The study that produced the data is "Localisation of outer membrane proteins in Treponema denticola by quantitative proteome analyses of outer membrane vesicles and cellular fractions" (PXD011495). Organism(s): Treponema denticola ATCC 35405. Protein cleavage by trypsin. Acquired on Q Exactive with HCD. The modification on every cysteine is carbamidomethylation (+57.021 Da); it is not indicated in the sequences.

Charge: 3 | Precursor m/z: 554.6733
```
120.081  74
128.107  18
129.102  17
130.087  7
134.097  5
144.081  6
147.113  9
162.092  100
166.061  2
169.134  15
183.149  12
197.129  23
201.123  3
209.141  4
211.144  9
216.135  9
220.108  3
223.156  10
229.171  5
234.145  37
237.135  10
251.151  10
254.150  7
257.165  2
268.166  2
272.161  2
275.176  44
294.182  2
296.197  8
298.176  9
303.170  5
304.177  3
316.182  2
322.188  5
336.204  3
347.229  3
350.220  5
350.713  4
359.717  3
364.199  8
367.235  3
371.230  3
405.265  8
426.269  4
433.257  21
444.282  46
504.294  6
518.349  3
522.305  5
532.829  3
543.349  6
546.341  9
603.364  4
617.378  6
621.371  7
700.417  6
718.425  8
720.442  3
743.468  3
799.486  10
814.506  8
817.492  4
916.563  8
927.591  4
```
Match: [Acetyl]-FLPVVHIATVVPISK (confidence 0.85)
Modified residues: acetylation on the N-terminus; Monoisotopic mass: 1660.9916 Da; Explained intensity: 80%; Cleavages seen: 10 of 14; Precursor neutral mass: 1660.998 Da; Order taken from the database: F1-L2, P3-V5, T9-V10
Fragment ions: 120.08 imm(F); 129.10 y1-H2O; 130.09 y1-NH3; 147.11 y1; 162.09 a1; 169.13 int PV-CO; 183.15 int LP-CO; 197.13 int PV; 201.12 int TV; 209.14 int VH-CO; 211.14 int LP; 216.14 y2-H2O; 223.16 int HI-CO; 234.15 y2; 237.14 int VH; 251.15 int HI; 254.15 int ATV-H2O; 272.16 int ATV; 275.18 a2; 296.20 int PVV; 298.18 int PIS; 303.17 b2; 322.19 int HIA; 336.20 int VVH; 347.23 y3; 350.22 int VHI; 371.23 int ATVV; 426.27 y4-H2O; 433.26 int PVVH; 444.28 y4; 532.83 y10++; 543.35 y5; 546.34 int PVVHI; 617.38 int PVVHIA; 743.47 y7; 814.51 y8; 927.59 y9